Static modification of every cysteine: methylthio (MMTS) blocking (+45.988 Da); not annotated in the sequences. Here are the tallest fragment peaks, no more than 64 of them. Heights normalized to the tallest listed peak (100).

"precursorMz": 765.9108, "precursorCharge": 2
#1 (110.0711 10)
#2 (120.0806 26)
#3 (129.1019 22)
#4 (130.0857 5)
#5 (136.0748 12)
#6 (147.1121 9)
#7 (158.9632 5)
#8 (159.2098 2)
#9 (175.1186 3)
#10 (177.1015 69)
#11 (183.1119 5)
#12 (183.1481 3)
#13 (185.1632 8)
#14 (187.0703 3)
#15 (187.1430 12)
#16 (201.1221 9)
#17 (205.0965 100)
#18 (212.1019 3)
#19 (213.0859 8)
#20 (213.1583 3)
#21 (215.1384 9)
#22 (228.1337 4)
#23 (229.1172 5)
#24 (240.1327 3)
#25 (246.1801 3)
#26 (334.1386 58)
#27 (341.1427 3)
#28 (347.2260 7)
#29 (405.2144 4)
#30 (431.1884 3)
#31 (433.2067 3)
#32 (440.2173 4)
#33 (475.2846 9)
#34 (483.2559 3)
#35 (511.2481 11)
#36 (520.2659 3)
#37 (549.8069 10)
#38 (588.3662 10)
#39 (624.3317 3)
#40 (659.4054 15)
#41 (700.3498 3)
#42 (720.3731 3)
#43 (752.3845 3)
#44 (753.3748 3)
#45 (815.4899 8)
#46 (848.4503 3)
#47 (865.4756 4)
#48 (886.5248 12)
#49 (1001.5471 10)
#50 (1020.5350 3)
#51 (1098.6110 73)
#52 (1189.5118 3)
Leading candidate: GFEVPDAGVAIQLSK, very strong
Modified residues: none
Theoretical neutral mass: 1529.8090 Da
Explained intensity: 80%
Bond coverage: 11 of 14
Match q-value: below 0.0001
Taxon: Saccharomyces cerevisiae
Measured neutral mass: 1529.807 Da
Identified fragments:
mz,ion
120.08,imm. F
129.10,y1-H2O
130.09,y1-NH3
147.11,y1
177.10,a2
183.11,internal LS-H2O
187.07,internal DA
201.12,internal LS
205.10,b2
213.09,internal PD
228.13,internal AGV
229.12,internal EV
334.14,b3
341.14,internal PDAG
347.23,y3
433.21,b4
475.28,y4
511.25,internal PDAGVA
549.81,y11²⁺
588.37,y5
659.41,y6
815.49,y8
886.52,y9
1001.55,y10
1098.61,y11

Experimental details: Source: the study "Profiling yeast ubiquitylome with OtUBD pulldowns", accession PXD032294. The sample was sourced from Saccharomyces cerevisiae. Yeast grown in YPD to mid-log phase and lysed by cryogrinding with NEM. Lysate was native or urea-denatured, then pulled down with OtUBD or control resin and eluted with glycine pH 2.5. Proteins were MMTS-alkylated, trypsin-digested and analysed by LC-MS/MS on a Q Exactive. Sample conditions: material: whole cell lysate, affinity pulldown eluate; medium: YPD; time: mid-exponential phase. The protease here was trypsin. The instrument was Q Exactive.